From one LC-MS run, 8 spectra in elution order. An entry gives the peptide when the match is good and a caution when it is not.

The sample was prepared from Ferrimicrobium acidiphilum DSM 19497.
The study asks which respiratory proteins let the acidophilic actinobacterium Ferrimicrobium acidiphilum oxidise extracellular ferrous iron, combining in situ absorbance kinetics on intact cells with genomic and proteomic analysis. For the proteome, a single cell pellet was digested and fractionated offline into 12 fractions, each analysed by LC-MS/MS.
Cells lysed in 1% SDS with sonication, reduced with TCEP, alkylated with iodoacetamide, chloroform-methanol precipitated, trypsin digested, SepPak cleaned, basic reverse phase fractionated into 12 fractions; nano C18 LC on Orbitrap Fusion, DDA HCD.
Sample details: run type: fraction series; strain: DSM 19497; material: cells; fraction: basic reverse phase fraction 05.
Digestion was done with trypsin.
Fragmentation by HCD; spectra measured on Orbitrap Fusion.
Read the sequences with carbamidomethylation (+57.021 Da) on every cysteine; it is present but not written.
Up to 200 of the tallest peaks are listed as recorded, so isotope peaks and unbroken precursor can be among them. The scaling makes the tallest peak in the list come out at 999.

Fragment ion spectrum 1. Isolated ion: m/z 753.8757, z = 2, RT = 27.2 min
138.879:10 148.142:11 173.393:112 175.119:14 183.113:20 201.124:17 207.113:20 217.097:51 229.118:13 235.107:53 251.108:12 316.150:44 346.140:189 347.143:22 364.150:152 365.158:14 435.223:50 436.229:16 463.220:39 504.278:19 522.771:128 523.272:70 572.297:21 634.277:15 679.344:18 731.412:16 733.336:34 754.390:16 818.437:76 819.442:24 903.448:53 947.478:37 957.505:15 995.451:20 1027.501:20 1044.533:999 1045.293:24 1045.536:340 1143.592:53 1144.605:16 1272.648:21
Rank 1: FSEVPESQVTVQ[Deamidated]R (90%)
Modifications: deamidation on Q12
Chemical formula: C65H103N17O24
Share of listed intensity explained: 87%
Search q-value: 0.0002
Protein match: Inositol-3-phosphate synthase (ino1, A0A0D8FT57)
Fragment assignments: y1 (175.119), VT-H2O internal (183.113), VT internal (201.124), a2 (207.113), b2-H2O (217.097), EV internal (229.118), b2 (235.107), SEV internal (316.150), b3-H2O (346.140), b3-H2O 13C (347.143), b3 (364.150), a4 (435.223), a4 13C (436.229), b4 (463.220), y4 (504.278), y9++ (522.771), y9++ 13C (523.272), y10++ (572.297), y6 (731.412), y7 (818.437), y7 13C (819.442), y8 (947.478), y9-NH3 (1027.501), y9 (1044.533), y9 13C (1045.536), y10 (1143.592), y11 (1272.648)

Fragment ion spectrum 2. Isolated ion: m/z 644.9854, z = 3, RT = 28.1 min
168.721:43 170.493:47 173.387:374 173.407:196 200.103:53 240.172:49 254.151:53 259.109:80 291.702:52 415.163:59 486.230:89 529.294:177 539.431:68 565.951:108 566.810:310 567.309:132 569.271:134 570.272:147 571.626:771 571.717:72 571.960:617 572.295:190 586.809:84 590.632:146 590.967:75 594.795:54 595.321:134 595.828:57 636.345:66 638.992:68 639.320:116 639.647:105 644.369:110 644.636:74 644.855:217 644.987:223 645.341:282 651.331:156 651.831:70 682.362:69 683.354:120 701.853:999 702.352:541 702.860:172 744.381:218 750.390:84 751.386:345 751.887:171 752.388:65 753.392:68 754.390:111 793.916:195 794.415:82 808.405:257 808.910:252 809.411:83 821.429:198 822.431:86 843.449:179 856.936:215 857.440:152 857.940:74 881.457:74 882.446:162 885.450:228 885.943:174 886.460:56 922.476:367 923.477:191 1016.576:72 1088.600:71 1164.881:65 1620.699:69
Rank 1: YGPNVTEDGIGGEEALRR (90%)
Modifications: none
Chemical formula: C81H129N25O30
Share of listed intensity explained: 52%
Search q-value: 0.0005
Protein match: L-2,4-diaminobutyrate decarboxylase (ddc, A0A0D8FQK6)
Fragment assignments: b4-NH3 (415.163), y10++ (529.294), y16+++ (571.626), y16+++ 13C (571.960), y16+++ 13C2 (572.295), y11++ (586.809), y17+++ (590.632), y17+++ 13C (590.967), precursor-H2O+++ (638.992), precursor-NH3+++ (639.320), precursor+++ (644.987), y12++ (651.331), y12++ 13C (651.831), y13++ (701.853), y13++ 13C (702.352), y13++ 13C2 (702.860), y14++ (751.386), y14++ 13C (751.887), y14++ 13C2 (752.388), y15++ (808.405), y15++ 13C (808.910), y15++ 13C2 (809.411), y16++ (856.936), y16++ 13C (857.440), y16++ 13C2 (857.940), y17++ (885.450)

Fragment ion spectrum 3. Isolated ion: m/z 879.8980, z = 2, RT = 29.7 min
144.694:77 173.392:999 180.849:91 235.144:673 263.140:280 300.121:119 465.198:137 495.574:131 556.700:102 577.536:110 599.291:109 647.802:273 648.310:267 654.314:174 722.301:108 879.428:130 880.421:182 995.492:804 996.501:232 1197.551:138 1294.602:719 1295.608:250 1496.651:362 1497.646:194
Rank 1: YVSDPSDPMIQSYEK (90%)
Modifications: none
Chemical formula: C77H115N17O28S
Share of listed intensity explained: 65%
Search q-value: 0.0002
Protein match: Uncharacterized protein (FEAC_18960, A0A0D8FVY4)
Fragment assignments: a2 (235.144), b2 (263.140), SDP internal (300.121), b4 (465.198), y11++ (647.802), y5 (654.314), y8 (995.492), y8 13C (996.501), y10 (1197.551), y11 (1294.602), y11 13C (1295.608), y13 (1496.651), y13 13C (1497.646)

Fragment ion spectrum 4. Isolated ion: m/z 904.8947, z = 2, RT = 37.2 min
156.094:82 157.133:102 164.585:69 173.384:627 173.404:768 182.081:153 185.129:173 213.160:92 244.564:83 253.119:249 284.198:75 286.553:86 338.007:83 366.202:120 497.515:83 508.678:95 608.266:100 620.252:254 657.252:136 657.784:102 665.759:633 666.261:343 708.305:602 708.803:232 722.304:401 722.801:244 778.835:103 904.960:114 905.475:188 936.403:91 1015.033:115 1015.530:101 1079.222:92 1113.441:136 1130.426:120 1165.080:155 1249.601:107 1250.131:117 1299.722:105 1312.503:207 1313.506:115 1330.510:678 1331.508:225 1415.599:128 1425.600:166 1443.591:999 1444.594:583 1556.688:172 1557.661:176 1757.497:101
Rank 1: EALDDMHATECGILAY (85%)
Modifications: only the fixed ones
Chemical formula: C76H117N19O28S2
Share of listed intensity explained: 55%
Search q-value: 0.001
Protein match: Delta-aminolevulinic acid dehydratase (hemB, A0A0D8FWJ4)
Fragment assignments: AL-CO internal (157.133), y1 (182.081), AL internal (185.129), y2 (253.119), GIL internal (284.198), y3 (366.202), b6-H2O (657.252), b12++ (665.759), b12++ 13C (666.261), b13++ (722.304), b13++ 13C (722.801), b14++ (778.835), b10 (1113.441), b12-H2O (1312.503), b12-H2O 13C (1313.506), b12 (1330.510), b12 13C (1331.508), a13 (1415.599), b13-H2O (1425.600), b13 (1443.591), b13 13C (1444.594), b14 (1556.688)

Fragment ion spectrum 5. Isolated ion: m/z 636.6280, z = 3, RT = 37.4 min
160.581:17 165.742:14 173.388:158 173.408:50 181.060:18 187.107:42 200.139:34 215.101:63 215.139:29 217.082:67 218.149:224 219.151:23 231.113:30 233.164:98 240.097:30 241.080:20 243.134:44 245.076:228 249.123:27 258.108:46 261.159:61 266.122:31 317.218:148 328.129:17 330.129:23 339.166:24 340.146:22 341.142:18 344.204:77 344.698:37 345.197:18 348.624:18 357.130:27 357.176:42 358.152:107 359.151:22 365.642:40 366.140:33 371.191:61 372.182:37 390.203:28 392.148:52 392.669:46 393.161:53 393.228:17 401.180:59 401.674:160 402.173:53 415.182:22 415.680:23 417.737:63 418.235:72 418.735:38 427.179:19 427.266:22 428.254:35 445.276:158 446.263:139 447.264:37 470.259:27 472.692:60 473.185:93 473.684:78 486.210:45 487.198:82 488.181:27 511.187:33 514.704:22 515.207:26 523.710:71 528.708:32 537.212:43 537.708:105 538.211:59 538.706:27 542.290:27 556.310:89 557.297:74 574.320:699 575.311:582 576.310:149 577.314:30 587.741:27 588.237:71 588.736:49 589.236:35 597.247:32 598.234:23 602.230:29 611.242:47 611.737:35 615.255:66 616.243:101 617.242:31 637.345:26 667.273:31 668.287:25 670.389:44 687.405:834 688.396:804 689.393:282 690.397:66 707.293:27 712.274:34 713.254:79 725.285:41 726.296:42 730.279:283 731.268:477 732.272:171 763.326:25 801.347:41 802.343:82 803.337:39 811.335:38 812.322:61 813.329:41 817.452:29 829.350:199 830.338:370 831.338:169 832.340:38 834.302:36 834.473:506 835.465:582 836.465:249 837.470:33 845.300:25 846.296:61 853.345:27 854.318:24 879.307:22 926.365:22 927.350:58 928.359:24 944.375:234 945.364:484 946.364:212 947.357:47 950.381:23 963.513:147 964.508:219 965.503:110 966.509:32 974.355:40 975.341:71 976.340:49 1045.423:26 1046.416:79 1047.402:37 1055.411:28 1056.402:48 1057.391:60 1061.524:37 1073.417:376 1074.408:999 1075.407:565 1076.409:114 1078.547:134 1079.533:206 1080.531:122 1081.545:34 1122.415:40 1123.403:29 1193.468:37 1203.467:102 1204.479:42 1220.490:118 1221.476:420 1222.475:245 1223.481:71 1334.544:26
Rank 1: GYHQEDVDEFLEQ[Deamidated]VAK (25%) or GYHQ[Deamidated]EDVDEFLEQVAK (5%)
Same sequence; the site is what is uncertain.
Fragment assignments for the first candidate: y2-H2O (200.139), y2 (218.149), y2 13C (219.151), y3 (317.218), DVD internal (330.129), b3-H2O (340.146), y6++ (344.698), y6++ 13C (345.197), b6-NH3++ (357.130), b3 (358.152), b6++ (365.642), EFL internal (390.203), DEF internal (392.148), b7++ (415.182), b7++ 13C (415.680), y7++ (418.235), y7++ 13C (418.735), y4-H2O (428.254), y4 (446.263), y4 13C (447.264), b8++ (472.692), b4 (486.210), b9-NH3++ (528.708), b9++ (537.212), y5-H2O (557.297), y5 (575.311), y5 13C (576.310), y5 13C2 (577.314), b5-H2O (597.247), b5-NH3 (598.234), b10-NH3++ (602.230), b5 (615.255), y6-H2O (670.389), y6 (688.396), y6 13C (689.393), y6 13C2 (690.397), b6-H2O (712.274), b6-NH3 (713.254), b6 (730.279), b7-H2O (811.335), b7-NH3 (812.322), b7-NH3 13C (813.329), y7-H2O (817.452), b7 (829.350), y7 (835.465), y7 13C (836.465), y7 13C2 (837.470), b8-H2O (926.365), b8-NH3 (927.350), b8-NH3 13C (928.359), b8 (944.375), y8 (964.508), y8 13C (965.503), y8 13C2 (966.509), a9 (1045.423), b9-H2O (1055.411), b9-NH3 (1056.402), y9-H2O (1061.524), b9 (1073.417), y9 (1079.533), y9 13C (1080.531), b10-NH3 (1203.467), b10-NH3 13C (1204.479), b10 (1220.490)

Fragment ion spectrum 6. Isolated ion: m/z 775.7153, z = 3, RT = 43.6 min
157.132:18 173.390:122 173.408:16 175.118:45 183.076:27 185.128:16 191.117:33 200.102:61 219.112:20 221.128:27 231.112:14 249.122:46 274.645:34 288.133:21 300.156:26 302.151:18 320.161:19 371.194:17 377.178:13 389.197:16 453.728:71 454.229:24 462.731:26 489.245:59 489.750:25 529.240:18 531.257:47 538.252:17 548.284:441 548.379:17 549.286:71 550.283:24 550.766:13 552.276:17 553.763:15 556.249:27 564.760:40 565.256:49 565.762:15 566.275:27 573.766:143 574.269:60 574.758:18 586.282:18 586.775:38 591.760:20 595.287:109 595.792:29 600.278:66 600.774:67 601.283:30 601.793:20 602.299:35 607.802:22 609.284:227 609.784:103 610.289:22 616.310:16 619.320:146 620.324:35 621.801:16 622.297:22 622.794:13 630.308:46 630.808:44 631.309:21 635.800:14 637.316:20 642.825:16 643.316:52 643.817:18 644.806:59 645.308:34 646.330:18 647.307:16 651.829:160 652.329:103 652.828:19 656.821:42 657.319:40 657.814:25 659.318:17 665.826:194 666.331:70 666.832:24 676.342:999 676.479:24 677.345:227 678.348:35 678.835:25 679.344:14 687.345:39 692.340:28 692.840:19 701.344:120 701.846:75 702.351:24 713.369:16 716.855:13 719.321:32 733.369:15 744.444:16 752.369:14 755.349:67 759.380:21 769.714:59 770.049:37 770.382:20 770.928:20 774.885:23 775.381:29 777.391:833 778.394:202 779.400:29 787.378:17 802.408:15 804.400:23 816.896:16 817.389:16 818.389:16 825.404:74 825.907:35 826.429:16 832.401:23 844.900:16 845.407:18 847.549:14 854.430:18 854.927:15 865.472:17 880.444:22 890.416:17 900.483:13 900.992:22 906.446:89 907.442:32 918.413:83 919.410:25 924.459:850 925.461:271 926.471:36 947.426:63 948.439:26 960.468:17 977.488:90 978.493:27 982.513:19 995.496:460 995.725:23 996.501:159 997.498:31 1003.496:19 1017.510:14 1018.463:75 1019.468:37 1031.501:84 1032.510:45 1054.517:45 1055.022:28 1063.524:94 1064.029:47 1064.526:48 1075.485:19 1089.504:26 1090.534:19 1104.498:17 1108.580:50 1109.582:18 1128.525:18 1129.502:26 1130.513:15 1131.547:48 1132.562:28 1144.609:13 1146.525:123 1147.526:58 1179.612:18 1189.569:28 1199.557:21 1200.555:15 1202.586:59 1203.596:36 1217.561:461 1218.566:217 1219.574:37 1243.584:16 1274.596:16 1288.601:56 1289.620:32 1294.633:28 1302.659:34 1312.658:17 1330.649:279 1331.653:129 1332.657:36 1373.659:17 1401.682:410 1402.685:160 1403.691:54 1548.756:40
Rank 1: AQSW[Dioxidation]LHYIDALAFTGAPFER (85%)
Modifications: dioxidation on W4
Chemical formula: C108H153N27O31
Share of listed intensity explained: 80%
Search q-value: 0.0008
Protein match: Putative lipoprotein YerB (yerB, A0A0D8FX20)
Fragment assignments: AL-CO internal (157.132), y1 (175.118), b2-NH3 (183.076), AL internal (185.128), AF-CO internal (191.117), b2 (200.102), AF internal (219.112), FT-CO internal (221.128), FT-H2O internal (231.112), FT internal (249.122), y4++ (274.645), IDA internal (300.156), AFT-H2O internal (302.151), AFT internal (320.161), DALA internal (371.194), y7++ (389.197), y8-H2O++ (453.728), y8-H2O++ 13C (454.229), y8++ (462.731), y9-H2O++ (489.245), y9-H2O++ 13C (489.750), HYID internal (529.240), y4-NH3 (531.257), y4 (548.284), y4 13C (549.286), SW[Dioxidation]LH internal (556.249), b9-H2O++ (564.760), b9-NH3++ (565.256), b9-NH3++ 13C (565.762), b9++ (573.766), b9++ 13C (574.269), b5-H2O (600.278), b10-NH3++ (600.774), b5-H2O 13C (601.283), y5-NH3 (602.299), b10++ (609.284), b10++ 13C (609.784), b10++ 13C2 (610.289), y5 (619.320), y5 13C (620.324), b11-H2O++ (656.821), b11-H2O++ 13C (657.319), y6-NH3 (659.318), b11++ (665.826), b11++ 13C (666.331), b11++ 13C2 (666.832), y6 (676.342), y6 13C (677.345), y6 13C2 (678.348), b12-H2O++ (692.340), b12-H2O++ 13C (692.840), b12++ (701.344), b12++ 13C (701.846), b12++ 13C2 (702.351), b6 (755.349), y7-H2O (759.380), precursor-H2O+++ (769.714), precursor-H2O+++ 13C (770.049), precursor-H2O+++ 13C2 (770.382), y7 (777.391), y7 13C (778.394), y7 13C2 (779.400), b14-NH3++ (816.896), b14++ (825.404), b14++ 13C (825.907), y15++ (854.430), y15++ 13C (854.927), a7 (890.416), y8-H2O (906.446), y8-H2O 13C (907.442), b7 (918.413), b7 13C (919.410), y8 (924.459), y8 13C (925.461), y8 13C2 (926.471), y9-H2O (977.488), y9-H2O 13C (978.493), y9 (995.496), y9 13C (996.501), y9 13C2 (997.498), a8 (1003.496), b8 (1031.501), b8 13C (1032.510), y18-H2O++ (1054.517), y18-H2O++ 13C (1055.022), y18++ (1063.524), y18++ 13C (1064.029), y18++ 13C2 (1064.526), y10 (1108.580), y10 13C (1109.582), b9-NH3 (1129.502), b9-NH3 13C (1130.513), b9 (1146.525), b9 13C (1147.526), y11 (1179.612), a10 (1189.569), b10-H2O (1199.557), b10-H2O 13C (1200.555), b10 (1217.561), b10 13C (1218.566), b10 13C2 (1219.574), b11 (1330.649), b11 13C (1331.653), b11 13C2 (1332.657), b12 (1401.682), b12 13C (1402.685), b12 13C2 (1403.691), b13 (1548.756)

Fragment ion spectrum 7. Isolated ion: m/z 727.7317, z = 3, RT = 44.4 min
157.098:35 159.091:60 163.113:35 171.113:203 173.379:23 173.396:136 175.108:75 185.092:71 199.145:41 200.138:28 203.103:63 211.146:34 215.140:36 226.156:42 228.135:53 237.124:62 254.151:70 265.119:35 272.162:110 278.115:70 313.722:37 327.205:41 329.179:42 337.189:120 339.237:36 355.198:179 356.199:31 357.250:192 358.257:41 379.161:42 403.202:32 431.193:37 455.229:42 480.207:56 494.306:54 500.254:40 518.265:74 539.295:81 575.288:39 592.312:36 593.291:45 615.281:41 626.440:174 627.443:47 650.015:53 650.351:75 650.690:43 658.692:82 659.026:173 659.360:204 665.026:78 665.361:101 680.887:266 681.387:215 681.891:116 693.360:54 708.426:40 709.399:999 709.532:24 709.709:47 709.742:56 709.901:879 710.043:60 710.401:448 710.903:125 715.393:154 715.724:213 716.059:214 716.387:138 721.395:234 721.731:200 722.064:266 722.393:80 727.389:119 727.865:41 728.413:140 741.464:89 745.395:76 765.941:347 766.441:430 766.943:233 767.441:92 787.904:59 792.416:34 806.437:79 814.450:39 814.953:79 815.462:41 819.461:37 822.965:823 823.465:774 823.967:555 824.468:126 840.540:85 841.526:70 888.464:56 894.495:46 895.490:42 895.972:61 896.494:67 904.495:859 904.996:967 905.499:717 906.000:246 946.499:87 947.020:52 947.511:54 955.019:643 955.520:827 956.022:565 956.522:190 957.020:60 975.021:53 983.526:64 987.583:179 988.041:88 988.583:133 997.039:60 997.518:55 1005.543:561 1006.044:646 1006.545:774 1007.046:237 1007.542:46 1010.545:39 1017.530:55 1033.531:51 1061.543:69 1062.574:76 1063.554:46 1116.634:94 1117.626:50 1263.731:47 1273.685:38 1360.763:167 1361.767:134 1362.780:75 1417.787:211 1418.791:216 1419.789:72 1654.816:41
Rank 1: GLTTYNLGPFEFVDRLPLK isolated at M+1 (99%)
Modifications: none
Chemical formula: C103H158N24O28
Share of listed intensity explained: 72%
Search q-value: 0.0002
Protein match: 2,3,4,5-tetrahydropyridine-2,6-dicarboxylate N-succinyltransferase (dapD, A0A0D8FWR3)
Fragment assignments: b2 (171.113), TT-CO internal (175.108), TT-H2O internal (185.092), NL-CO internal (200.138), TT internal (203.103), LP internal (211.146), LT internal (215.140), NL internal (228.135), TY-CO internal (237.124), b3-H2O (254.151), TY internal (265.119), b3 (272.162), YN internal (278.115), y5++ (313.722), b4-H2O (355.198), b4-H2O 13C (356.199), y3 (357.250), y3 13C (358.257), TYN internal (379.161), GPFE internal (431.193), TTYN internal (480.207), y8++ (494.306), b5-H2O (518.265), y5 (626.440), y5 13C (627.443), y11++ (680.887), y11++ 13C (681.387), y11++ 13C2 (681.891), y12++ (709.399), precursor-H2O+++ (721.395), precursor-H2O+++ 13C (721.731), precursor-H2O+++ 13C2 (722.064), precursor-H2O+++ 13C3 (722.393), y6 (741.464), b7-H2O (745.395), y13++ (765.941), y13++ 13C (766.441), y13++ 13C2 (766.943), y13++ 13C3 (767.441), y14-NH3++ (814.450), y14-NH3++ 13C (814.953), y14-NH3++ 13C2 (815.462), y14++ (822.965), y14++ 13C (823.465), y14++ 13C2 (823.967), y14++ 13C3 (824.468), y7 (840.540), y15-NH3++ (895.972), y15++ (904.495), y15++ 13C (904.996), y15++ 13C2 (905.499), y15++ 13C3 (906.000), y16-NH3++ (946.499), y16++ (955.019), y16++ 13C (955.520), y16++ 13C2 (956.022), y16++ 13C3 (956.522), y17-NH3++ (997.039), y17++ (1005.543), y17++ 13C (1006.044), y17++ 13C2 (1006.545), y17++ 13C3 (1007.046), b18++ (1017.530), y9 (1116.634), y11 (1360.763), y11 13C (1361.767), y11 13C2 (1362.780), y12 (1417.787), y12 13C (1418.791), y12 13C2 (1419.789)

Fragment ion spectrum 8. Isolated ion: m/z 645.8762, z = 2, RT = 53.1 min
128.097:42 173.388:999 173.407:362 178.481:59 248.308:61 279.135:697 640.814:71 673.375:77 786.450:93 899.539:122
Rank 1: AGFIVNALLIPY (90%)
Modifications: none
Chemical formula: C64H99N13O15
Share of listed intensity explained: 38%
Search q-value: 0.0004
Protein match: 3-hydroxybutyryl-CoA dehydrogenase (fadB21, A0A0D8FYK9)
Fragment assignments: y2 (279.135), b7 (673.375), b8 (786.450), b9 (899.539)